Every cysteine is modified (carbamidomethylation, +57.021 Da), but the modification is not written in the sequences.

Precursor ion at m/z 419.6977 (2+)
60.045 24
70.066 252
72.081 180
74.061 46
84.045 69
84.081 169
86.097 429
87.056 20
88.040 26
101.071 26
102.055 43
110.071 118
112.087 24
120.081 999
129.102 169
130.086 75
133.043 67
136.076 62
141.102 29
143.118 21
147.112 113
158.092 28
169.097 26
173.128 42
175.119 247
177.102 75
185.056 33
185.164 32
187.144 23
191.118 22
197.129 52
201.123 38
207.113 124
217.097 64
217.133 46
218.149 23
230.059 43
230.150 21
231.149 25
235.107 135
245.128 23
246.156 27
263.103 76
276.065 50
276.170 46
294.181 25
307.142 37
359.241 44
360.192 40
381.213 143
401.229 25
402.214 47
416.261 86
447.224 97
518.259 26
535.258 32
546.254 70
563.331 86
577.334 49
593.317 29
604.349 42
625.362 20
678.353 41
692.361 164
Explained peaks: y1 +R (175.119) | y2 +A (246.156) | y3 +L (359.241) | y4 +G (416.261) | y5 +F (563.331) | y6 +D (678.353) | b2 +CD (276.065) | y1-NH3 (158.092) | a1 (133.043) | L/I immonium (86.097) | D immonium (88.040) | R-NH3 immonium (112.087) | F immonium (120.081)
Match: CDFGLAR
Estimated confidence: strong, 90%
Could also be: none in contention
Elemental formula: C35H55N11O11S; Monoisotopic mass: 837.3803 Da; Mass error: +0.6 ppm; Intensity explained: 40%; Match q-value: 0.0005; Observed mass: 837.381 Da; Peptide ends: one end was not made by the enzyme

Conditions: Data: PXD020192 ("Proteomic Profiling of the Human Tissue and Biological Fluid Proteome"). Taxonomy: Homo sapiens. Protease used: trypsin. The instrument in this experiment was Q Exactive HF; ions were fragmented by HCD.